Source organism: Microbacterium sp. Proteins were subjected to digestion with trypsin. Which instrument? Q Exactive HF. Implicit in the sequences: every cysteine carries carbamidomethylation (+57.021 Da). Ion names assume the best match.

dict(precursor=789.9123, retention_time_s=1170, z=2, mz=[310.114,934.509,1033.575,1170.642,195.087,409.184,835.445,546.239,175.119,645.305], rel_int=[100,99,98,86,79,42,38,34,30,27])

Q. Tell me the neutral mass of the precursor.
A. 1577.810 Da, i.e. (m/z − 1.00728) × 2.

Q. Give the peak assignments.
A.
mz,ion
310.114,b3
934.509,y8
1033.575,y9
1170.642,y10
195.087,b2
409.184,b4
835.445,y7
546.239,b5
175.119,y1
645.305,b6

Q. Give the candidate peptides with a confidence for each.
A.
1. GHDVHVVALNQAYR (prob. 99%)